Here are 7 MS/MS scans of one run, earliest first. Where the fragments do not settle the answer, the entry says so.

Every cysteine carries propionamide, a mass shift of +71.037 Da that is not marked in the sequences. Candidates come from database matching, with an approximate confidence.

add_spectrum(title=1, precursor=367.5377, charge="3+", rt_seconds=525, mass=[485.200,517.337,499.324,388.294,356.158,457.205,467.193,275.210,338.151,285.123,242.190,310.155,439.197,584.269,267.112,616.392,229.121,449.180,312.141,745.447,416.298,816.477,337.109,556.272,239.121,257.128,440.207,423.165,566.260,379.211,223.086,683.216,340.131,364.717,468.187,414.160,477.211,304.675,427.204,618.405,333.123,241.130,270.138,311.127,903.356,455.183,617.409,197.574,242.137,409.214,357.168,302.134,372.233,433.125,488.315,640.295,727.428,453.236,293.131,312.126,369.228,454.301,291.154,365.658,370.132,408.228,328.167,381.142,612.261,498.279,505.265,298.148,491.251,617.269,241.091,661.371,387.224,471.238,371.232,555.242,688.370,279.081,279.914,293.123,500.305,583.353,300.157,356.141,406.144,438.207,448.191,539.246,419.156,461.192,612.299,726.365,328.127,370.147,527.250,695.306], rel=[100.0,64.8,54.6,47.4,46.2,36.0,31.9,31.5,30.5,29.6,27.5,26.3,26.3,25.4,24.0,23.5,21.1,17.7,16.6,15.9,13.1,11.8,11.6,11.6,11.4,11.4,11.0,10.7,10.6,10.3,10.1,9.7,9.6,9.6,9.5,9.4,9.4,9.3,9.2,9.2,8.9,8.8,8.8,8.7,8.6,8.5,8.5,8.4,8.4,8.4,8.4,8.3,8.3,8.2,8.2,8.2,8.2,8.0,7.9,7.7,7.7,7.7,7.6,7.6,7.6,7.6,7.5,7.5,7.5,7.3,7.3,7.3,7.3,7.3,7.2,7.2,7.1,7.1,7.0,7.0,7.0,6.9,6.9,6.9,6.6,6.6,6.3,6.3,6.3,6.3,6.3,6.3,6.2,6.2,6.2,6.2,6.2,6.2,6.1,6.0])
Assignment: GSGT(-18.01)AEVELKK (confidence 0.50); or GS(-18.01)GTAEVELKK (confidence 0.35)
These differ only in where the modification sits.
Marked peaks (top candidate): 229.12 -> int EV, 267.11 -> b4-H2O, 275.21 -> y2, 285.12 -> b4, 300.16 -> int AEV, 338.15 -> b5-H2O, 356.16 -> b5, 364.72 -> y6-NH3(2+), 371.23 -> int ELK, 388.29 -> y3, 457.21 -> a6, 467.19 -> b6-H2O, 485.20 -> b6, 499.32 -> y4-H2O, 500.31 -> y4-NH3, 517.34 -> y4, 556.27 -> a7, 566.26 -> b7-H2O, 584.27 -> b7, 695.31 -> b8-H2O, 745.45 -> y6, 816.48 -> y7

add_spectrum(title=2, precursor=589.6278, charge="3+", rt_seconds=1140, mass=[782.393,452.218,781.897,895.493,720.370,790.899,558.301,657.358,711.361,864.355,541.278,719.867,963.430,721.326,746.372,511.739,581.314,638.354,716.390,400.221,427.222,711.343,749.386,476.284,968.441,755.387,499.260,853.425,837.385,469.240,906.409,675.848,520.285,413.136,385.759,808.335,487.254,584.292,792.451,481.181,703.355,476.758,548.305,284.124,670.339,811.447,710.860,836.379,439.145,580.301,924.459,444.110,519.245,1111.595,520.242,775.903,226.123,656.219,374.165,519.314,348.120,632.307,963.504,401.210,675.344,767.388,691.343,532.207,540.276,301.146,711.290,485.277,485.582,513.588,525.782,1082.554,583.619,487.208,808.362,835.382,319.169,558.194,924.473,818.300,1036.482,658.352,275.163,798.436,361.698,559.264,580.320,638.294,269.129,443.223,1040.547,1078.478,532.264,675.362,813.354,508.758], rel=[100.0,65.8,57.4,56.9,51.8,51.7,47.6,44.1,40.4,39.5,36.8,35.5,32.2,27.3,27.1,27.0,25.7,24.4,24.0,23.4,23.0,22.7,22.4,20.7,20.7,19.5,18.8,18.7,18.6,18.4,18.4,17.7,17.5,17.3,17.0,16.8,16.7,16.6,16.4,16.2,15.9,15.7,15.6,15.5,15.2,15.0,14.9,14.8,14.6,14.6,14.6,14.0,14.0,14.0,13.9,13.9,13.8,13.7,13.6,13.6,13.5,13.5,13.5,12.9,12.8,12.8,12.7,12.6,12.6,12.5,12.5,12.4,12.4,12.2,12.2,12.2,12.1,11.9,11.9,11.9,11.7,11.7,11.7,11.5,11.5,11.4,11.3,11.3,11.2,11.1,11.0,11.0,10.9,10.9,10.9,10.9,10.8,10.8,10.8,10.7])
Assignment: GEAAAERPGEAAVASSPS(-18.01)K (confidence 0.50); or GEAAAERPGEAAVASS(-18.01)PSK (confidence 0.30); or none of these (confidence 0.20)
These differ only in where the modification sits.
Marked peaks (top candidate): 284.12 -> int PGE, 400.22 -> y4, 469.24 -> y5-H2O, 487.25 -> y5, 511.74 -> b11-NH3(2+), 520.24 -> b11(2+), 540.28 -> y6-H2O, 583.62 -> parent-H2O(3+), 632.31 -> b14-NH3(2+), 657.36 -> y7, 675.34 -> y14-H2O(2+), 675.85 -> y14-NH3(2+), 710.86 -> y15-H2O(2+), 711.36 -> y8-NH3, 719.87 -> y15(2+), 720.37 -> y15(2+) iso1, 746.37 -> y16-H2O(2+), 755.39 -> y16(2+), 781.90 -> y17-H2O(2+), 782.39 -> b8, 790.90 -> y17(2+), 968.44 -> b10, 1082.55 -> y12

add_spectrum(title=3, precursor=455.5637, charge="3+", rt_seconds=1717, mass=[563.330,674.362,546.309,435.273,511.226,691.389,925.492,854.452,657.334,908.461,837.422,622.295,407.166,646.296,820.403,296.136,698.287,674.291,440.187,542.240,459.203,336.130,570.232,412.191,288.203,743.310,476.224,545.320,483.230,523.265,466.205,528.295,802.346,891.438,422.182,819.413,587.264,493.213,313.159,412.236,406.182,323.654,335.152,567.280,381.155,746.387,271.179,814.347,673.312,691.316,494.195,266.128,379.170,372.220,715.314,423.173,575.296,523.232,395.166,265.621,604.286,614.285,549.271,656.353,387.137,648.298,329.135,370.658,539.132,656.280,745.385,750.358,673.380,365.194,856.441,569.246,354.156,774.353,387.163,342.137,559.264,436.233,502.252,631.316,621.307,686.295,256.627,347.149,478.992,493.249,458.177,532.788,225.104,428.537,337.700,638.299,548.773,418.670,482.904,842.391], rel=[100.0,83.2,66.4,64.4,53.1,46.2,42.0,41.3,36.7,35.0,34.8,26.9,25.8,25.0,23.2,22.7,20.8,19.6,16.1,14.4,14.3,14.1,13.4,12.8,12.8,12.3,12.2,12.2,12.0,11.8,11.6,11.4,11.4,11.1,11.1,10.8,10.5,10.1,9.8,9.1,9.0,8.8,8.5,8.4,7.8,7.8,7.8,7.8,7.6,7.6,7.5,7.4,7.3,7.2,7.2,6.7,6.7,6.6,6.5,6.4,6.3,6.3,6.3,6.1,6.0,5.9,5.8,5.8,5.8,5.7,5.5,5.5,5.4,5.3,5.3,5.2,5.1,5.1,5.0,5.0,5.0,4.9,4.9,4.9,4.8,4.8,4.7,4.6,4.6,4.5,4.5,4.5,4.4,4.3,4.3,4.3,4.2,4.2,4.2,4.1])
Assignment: SQSHAYQQFLR (confidence 0.99)
Marked peaks: 271.18 -> y2-NH3, 288.20 -> y2, 296.14 -> int SHA, 329.14 -> b6-NH3(2+), 412.19 -> a4, 422.18 -> b4-H2O, 435.27 -> y3, 440.19 -> b4, 459.20 -> int SHAY, 483.23 -> a5, 493.21 -> b5-H2O, 494.20 -> b5-NH3, 511.23 -> b5, 523.27 -> y8-NH3(2+), 545.32 -> y4-H2O, 546.31 -> y4-NH3, 563.33 -> y4, 575.30 -> y9(2+), 587.26 -> b10-NH3(2+), 646.30 -> a6, 656.28 -> b6-H2O, 674.29 -> b6, 674.36 -> y5-NH3, 691.39 -> y5, 774.35 -> a7, 802.35 -> b7, 837.42 -> y6-NH3, 854.45 -> y6, 908.46 -> y7-NH3, 925.49 -> y7

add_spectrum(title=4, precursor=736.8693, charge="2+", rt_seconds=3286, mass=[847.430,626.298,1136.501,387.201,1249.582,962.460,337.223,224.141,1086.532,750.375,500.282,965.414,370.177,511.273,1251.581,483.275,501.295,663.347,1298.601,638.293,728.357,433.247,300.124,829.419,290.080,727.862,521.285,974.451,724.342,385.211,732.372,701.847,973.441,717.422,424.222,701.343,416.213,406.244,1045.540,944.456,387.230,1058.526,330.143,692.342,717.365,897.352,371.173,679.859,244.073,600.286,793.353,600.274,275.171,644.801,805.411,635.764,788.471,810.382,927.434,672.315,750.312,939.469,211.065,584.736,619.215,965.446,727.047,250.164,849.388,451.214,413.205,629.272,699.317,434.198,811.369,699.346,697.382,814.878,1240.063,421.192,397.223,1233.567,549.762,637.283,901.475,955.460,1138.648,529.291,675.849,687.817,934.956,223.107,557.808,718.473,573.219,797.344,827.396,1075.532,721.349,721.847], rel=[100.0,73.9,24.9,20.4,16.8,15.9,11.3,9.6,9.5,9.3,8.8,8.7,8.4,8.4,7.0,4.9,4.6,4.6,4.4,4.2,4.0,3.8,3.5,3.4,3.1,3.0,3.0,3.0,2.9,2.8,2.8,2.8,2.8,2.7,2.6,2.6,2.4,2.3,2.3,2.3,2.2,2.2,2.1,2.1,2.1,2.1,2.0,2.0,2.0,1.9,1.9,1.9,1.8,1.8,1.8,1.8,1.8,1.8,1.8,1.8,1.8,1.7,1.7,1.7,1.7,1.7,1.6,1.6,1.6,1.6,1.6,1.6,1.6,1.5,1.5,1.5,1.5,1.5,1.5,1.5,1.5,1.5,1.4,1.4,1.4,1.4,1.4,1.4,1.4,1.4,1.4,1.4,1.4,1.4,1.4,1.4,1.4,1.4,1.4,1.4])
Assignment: no peptide assigned

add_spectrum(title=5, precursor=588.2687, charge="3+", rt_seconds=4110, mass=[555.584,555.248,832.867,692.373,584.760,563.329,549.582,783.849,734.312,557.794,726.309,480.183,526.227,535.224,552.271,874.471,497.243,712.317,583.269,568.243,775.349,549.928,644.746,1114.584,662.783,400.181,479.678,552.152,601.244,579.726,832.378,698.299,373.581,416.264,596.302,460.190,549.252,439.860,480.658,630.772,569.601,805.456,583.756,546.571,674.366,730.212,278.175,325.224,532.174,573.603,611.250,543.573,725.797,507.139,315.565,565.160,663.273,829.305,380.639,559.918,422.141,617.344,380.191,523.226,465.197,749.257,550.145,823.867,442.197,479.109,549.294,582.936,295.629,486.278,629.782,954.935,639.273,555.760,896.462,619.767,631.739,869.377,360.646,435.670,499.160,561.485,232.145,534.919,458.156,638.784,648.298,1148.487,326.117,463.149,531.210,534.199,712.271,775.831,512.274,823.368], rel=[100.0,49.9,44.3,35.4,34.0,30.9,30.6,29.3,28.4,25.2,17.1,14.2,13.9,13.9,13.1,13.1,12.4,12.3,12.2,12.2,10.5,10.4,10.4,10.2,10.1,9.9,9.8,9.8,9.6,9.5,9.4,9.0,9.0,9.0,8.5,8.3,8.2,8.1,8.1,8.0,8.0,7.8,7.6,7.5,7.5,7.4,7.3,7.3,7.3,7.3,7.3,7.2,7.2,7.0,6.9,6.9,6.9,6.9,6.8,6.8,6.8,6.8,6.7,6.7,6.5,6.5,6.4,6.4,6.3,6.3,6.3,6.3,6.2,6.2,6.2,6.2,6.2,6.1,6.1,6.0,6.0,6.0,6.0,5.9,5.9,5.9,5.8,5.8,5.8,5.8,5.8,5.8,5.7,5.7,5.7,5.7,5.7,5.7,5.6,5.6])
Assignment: VPVGDQPPDIEFQIR with an iron(III) ion in place of three protons (+52.911 Da); the site is not settled (confidence 0.90)
Marked peaks: 416.26 -> y3, 549.29 -> y9-NH3(2+), 555.25 -> y14(3+), 557.79 -> y9(2+), 563.33 -> y4, 674.37 -> y5-H2O, 692.37 -> y5, 725.80 -> y12-NH3(2+), 734.31 -> y12(2+), 783.85 -> y13(2+), 805.46 -> y6, 823.37 -> y14-H2O(2+), 823.87 -> y14-NH3(2+), 832.38 -> y14(2+), 1114.58 -> y9

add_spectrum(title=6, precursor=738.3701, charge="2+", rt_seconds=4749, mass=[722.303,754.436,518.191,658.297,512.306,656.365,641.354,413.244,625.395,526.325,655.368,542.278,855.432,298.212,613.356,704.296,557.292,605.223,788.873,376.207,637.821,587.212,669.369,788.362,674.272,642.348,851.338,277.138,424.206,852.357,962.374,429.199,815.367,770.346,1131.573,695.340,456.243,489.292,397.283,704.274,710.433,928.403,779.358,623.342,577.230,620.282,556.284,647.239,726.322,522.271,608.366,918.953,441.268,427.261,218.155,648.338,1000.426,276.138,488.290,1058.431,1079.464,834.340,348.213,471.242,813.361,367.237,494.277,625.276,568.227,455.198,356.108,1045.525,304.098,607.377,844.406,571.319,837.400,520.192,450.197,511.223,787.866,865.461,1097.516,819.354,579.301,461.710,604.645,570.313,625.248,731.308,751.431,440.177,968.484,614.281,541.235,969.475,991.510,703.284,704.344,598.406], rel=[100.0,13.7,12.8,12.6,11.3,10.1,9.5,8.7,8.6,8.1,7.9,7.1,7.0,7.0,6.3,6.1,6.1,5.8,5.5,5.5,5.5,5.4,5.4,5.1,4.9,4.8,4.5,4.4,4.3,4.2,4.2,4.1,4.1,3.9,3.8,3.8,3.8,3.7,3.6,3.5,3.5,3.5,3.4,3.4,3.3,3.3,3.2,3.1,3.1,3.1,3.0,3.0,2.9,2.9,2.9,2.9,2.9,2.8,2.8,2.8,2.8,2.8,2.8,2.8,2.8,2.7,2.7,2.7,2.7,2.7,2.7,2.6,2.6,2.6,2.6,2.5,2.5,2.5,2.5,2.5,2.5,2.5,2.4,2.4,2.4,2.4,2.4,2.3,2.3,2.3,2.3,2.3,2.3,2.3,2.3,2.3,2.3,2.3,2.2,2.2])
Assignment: AILVDLEPGTM(+15.99)DSV (confidence 0.95); or AILVDLEP(+15.99)GTMDSV (confidence 0.05)
These differ only in where the modification sits.
Marked peaks (top candidate): 298.21 -> b3, 397.28 -> b4, 441.27 -> int ILVD, 512.31 -> b5, 518.19 -> int PGTM(+15.99)D, 568.23 -> y5, 605.22 -> int PGTM(+15.99)DS, 607.38 -> b6-H2O, 625.25 -> y6, 625.40 -> b6, 704.30 -> y7-H2O, 722.30 -> y7, 754.44 -> b7, 851.34 -> y8, 1079.46 -> y10

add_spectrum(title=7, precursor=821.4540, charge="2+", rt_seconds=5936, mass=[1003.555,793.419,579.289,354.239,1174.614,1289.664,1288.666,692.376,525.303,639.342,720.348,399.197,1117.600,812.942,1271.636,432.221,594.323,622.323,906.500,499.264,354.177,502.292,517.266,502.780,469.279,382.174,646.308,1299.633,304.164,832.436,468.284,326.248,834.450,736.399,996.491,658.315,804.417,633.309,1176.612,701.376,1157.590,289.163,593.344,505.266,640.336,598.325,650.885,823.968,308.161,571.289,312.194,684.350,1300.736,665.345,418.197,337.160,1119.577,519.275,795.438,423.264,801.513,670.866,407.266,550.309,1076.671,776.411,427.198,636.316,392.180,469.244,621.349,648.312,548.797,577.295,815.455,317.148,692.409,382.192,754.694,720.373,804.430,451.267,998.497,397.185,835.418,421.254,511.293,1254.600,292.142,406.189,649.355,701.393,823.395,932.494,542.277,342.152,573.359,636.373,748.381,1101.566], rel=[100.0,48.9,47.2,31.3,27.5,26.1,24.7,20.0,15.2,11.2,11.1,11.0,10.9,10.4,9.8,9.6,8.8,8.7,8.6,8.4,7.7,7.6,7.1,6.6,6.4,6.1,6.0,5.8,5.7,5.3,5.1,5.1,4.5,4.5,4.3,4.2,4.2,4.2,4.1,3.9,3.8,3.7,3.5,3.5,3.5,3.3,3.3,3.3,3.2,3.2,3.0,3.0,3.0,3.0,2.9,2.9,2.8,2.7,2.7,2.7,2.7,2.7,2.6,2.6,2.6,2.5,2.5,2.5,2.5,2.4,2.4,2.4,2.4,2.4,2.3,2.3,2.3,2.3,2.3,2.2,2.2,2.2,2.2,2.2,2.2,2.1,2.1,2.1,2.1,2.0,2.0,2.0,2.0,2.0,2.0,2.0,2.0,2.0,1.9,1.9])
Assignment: (+27.99)-LVINGNPITIFQER (confidence 0.90)
Marked peaks: 304.16 -> y2, 312.19 -> int PIT, 326.25 -> a3, 354.24 -> b3, 399.20 -> int INGN, 432.22 -> y3, 468.28 -> b4, 525.30 -> b5, 579.29 -> y4, 622.32 -> b6-NH3, 636.32 -> y11-NH3(2+), 639.34 -> b6, 692.38 -> y5, 701.38 -> y12(2+), 736.40 -> b7, 793.42 -> y6, 812.94 -> parent-NH3(2+), 906.50 -> y7, 1003.56 -> y8, 1117.60 -> y9, 1157.59 -> y10-NH3, 1174.61 -> y10, 1271.64 -> y11-NH3, 1288.67 -> y11, 1289.66 -> y11 iso1

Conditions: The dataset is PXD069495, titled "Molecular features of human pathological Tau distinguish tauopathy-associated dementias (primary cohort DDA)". Material from Homo sapiens was analysed. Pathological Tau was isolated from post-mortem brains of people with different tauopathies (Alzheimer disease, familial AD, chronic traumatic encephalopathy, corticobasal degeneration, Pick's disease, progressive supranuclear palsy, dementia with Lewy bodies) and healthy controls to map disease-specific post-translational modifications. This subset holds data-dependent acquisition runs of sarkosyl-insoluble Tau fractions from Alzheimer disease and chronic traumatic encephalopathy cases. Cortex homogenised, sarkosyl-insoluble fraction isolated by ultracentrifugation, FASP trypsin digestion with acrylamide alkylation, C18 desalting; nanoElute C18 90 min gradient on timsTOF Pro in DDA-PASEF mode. The protease used was trypsin. For these measurements the instrument was timsTOF Pro.